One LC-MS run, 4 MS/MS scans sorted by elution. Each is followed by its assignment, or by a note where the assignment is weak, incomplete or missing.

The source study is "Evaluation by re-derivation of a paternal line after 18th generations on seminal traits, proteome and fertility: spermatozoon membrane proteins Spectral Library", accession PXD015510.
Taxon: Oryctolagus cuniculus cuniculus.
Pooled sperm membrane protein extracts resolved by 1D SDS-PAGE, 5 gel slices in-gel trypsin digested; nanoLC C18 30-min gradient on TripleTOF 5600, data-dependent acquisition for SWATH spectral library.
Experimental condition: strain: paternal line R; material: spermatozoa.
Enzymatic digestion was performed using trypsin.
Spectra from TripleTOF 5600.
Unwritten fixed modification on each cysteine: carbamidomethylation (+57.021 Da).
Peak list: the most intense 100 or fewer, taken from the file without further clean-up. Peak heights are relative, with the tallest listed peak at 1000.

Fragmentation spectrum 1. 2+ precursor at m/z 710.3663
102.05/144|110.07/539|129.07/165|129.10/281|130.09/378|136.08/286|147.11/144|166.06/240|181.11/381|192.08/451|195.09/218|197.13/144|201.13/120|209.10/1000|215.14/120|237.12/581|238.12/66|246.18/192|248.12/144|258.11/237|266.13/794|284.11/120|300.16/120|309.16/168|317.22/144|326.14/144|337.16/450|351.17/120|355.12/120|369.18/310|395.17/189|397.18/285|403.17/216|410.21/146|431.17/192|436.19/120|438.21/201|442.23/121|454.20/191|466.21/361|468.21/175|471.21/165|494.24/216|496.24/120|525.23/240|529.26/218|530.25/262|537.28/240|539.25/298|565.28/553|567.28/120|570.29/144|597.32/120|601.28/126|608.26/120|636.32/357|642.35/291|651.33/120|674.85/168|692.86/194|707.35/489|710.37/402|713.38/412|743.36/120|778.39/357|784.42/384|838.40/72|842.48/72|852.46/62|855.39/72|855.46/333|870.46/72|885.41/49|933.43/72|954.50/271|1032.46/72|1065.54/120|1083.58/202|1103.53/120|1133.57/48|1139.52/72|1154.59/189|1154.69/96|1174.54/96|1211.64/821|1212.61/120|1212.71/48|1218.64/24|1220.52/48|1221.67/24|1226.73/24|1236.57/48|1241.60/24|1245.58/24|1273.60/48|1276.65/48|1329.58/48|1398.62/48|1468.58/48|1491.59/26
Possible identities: not identified

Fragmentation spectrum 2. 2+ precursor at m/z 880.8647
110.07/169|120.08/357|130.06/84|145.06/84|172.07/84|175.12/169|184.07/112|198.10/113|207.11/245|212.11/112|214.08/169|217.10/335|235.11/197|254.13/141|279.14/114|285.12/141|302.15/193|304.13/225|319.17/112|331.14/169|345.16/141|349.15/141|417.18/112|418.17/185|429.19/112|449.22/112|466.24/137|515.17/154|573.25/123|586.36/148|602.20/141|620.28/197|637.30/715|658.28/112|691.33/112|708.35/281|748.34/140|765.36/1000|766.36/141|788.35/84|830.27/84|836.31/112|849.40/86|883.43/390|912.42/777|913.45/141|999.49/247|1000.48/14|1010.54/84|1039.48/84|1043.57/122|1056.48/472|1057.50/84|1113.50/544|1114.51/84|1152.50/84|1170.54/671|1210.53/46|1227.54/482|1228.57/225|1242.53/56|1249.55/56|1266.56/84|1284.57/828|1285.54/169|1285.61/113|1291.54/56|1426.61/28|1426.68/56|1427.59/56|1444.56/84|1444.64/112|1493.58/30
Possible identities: unidentified

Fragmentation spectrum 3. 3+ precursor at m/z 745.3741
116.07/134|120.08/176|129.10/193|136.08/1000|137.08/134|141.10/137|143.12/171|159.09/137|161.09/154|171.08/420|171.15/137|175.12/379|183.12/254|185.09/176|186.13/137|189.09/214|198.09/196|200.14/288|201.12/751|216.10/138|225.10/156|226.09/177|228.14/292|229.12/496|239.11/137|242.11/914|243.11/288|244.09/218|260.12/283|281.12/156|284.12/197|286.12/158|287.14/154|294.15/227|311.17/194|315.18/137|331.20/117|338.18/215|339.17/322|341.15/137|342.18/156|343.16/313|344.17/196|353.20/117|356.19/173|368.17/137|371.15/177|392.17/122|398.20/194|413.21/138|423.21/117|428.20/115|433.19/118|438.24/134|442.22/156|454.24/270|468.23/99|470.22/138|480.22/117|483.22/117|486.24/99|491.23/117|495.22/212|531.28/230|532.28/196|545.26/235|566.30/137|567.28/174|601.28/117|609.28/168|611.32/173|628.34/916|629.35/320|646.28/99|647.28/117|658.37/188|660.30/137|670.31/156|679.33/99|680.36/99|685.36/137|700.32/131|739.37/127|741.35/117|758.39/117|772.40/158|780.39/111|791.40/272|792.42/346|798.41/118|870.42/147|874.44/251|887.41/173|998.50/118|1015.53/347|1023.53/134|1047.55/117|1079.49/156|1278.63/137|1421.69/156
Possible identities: {"STAVQNIVENVKDNLNSNM(+15.99)K": "medium, 75%", "something unlisted": "very low, 25%"}
Annotation: y1-H2O = 129.10 | a2 = 161.09 | b2-H2O = 171.08 | b2 = 189.09 | y4-H2O^2+ = 239.11 | b3-H2O = 242.11 | b3 = 260.12 | y2 = 294.15 | b5-NH3 = 470.22 | y4 = 495.22 | b6 = 601.28 | y5 = 609.28 | prec-H2O^3+ = 739.37 | y7-CH4SO = 772.40 | y15^2+ = 874.44 | y9-CH4SO = 1015.53 | y18^2+ = 1023.53 | y12 = 1421.69

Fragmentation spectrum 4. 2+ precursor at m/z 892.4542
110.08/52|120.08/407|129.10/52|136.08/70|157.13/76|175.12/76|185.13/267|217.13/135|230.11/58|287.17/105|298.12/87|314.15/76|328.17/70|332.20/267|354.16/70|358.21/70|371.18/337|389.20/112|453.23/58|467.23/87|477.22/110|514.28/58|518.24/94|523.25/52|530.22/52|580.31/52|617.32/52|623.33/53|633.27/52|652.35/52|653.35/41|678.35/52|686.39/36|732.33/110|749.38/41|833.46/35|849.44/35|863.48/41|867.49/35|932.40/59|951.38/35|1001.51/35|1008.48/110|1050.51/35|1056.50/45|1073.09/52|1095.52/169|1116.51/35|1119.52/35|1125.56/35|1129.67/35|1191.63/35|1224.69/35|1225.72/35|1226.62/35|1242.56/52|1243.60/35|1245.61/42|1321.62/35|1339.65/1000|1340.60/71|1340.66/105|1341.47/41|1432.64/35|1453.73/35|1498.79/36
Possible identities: none found